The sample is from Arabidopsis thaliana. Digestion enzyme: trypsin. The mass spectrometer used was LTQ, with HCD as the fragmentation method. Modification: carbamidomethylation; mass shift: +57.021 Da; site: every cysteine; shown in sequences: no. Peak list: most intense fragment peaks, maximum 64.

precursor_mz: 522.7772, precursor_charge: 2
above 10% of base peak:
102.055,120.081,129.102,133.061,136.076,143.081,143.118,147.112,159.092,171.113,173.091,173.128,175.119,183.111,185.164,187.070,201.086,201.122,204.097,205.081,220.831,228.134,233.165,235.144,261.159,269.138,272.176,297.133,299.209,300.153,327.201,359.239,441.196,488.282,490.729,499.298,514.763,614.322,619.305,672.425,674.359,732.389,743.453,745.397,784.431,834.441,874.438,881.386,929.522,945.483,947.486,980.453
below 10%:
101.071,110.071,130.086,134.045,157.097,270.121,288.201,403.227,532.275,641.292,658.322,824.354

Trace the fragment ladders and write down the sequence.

The 2+ precursor ion, m/z 522.7772, has neutral mass 1043.540 Da.

Start at 19.018 (water plus a proton) and follow the y series from the C-terminus:
y1 175.119: +156.101 = R
y2 288.201: +113.082 = L/I
y3 359.239: +71.038 = A
y4 488.282: +129.043 = E
y5 674.359: +186.077 = W
y6 745.397: +71.038 = A
y7 874.438: +129.041 = E
y8 945.483: +71.045 = A
What is left from the last y ion to MH+: 99.06 = V

b series, reading in from the N-terminus, initial value a proton (1.007):
b2 171.113: +170.106 = maybe A + V, or G + L/I; order not shown
b3 300.153: +129.040 = E

The assignment is VAEAWEALR, and calculation gives its mass as 1043.540 Da. The steps do not tell L from I, so the letters chosen there are not shown by the ladders.

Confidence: 99%
Peaks accounted for: {"102.06": "Imm-E", "143.12": "a2", "159.09": "Imm-W", "171.11": "b2", "175.12": "y1", "288.20": "y2", "300.15": "b3", "359.24": "y3", "488.28": "y4", "674.36": "y5", "745.40": "y6", "874.44": "y7", "945.48": "y8"}